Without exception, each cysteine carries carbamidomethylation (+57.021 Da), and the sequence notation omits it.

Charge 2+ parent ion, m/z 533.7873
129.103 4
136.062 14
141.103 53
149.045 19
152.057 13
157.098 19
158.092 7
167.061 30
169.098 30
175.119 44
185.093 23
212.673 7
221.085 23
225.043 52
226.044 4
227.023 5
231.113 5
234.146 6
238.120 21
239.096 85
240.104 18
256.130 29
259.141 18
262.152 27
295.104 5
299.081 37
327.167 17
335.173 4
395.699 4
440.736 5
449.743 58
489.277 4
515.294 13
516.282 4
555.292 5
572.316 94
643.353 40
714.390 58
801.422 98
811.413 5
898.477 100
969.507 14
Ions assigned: y1 +R (175.119) | y5 (572.316) | y6 +A (643.353) | y7 +A (714.390) | y8 +S (801.422) | y9 +P (898.477) | y9^2 (449.743) | y10 +A (969.507) | b2 +PA (169.098) | y1-NH3 (158.092) | y5-NH3 (555.292) | y9-H2O^2 (440.736) | b4-H2O (335.173) | a2 (141.103) | int(PS-CO) (157.098) | int(PS) (185.093) | int(APS-H2O) (238.120) | int(APS) (256.130) | int(APSA) (327.167)
Match: PAPSAAPNSVR
Probability correct: 99%
Modified residues: none
Chemical formula: C45H75N15O15
Calculated monoisotopic mass: 1065.5567 Da
Precursor error: +3.1 ppm
Intensity explained: 64%
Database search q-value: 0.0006
Protein match: Basic proline-rich protein (BruAb1_1043, Q57D92)
Residues: 237-247
Taxon: Brucella abortus
Order taken from the database: P7-V10

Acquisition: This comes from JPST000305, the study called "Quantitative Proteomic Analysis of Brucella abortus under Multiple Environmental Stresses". This one is from Brucella abortus. enzyme=trypsin. Acquired on Q Exactive.